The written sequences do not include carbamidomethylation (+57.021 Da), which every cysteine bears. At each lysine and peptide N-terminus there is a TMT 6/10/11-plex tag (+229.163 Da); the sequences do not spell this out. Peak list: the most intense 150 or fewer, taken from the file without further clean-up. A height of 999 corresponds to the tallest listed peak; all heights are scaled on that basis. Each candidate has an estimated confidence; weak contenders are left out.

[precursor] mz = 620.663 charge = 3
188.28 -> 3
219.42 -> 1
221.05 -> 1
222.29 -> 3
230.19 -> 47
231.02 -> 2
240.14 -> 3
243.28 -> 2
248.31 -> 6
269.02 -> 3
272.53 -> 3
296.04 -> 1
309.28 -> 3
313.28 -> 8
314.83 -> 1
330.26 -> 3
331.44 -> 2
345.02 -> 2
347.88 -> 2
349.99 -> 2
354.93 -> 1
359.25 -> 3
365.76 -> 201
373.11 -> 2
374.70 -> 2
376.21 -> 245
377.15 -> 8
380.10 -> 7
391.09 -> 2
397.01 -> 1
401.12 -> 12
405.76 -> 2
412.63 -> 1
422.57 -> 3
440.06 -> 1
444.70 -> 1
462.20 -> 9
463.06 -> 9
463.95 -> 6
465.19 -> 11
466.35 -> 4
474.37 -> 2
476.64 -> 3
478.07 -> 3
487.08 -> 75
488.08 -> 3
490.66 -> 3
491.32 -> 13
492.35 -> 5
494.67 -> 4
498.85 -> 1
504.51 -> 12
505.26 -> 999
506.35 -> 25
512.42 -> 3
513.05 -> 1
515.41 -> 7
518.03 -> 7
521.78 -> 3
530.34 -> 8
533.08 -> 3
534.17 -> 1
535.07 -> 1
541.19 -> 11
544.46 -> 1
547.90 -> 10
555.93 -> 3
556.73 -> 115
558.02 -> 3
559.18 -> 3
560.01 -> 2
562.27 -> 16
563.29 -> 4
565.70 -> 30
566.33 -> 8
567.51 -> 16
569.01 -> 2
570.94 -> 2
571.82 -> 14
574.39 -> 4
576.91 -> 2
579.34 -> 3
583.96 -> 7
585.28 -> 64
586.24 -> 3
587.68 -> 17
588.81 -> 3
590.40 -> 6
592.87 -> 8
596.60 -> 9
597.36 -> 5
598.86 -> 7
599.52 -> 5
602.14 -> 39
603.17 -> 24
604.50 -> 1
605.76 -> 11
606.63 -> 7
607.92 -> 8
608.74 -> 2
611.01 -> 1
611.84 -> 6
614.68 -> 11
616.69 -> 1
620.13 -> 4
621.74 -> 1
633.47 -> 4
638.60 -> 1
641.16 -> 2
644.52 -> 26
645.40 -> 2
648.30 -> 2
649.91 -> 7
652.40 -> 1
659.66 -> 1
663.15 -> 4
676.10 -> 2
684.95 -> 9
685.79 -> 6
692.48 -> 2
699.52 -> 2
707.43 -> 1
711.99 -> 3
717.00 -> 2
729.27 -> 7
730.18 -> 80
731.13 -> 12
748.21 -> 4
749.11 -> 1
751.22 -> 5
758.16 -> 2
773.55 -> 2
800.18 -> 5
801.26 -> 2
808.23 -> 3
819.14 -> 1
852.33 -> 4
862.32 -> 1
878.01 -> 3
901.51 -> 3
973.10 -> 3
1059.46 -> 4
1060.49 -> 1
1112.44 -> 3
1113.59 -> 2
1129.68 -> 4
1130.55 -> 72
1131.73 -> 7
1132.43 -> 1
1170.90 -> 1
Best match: EELQAN(deam)GSAPAADK - 90%
PTMs: deamidation on N6 | Chemical formula: C73[13C]8H132N18[15N]2O29 | Calculated mass: 1858.9678 Da | Backbone bonds with an ion: 3 of 13 | From protein: Myristoylated alanine-rich C-kinase substrate (Marcks, P26645) | Precursor neutral mass: 1858.967 Da | Order not shown by the fragments: E1-G7, S8-A9, P10-D13
Peaks accounted for: 376.21 y1 | 365.76 y5 2+ | 556.73 b9-H2O 2+ | 730.18 y5 | 487.08 b7 2+ | 1130.55 b9 | 565.70 b9 2+ | 731.13 y5 13C | 377.15 y1 13C | 1131.73 b9 13C

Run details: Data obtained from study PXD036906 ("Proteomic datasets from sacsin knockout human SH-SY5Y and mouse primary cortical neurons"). Sampled organism(s): Mus musculus. The sample was digested using trypsin. Fragmentation method: CID. MS2 resolution: low (0.5 m/z tolerance).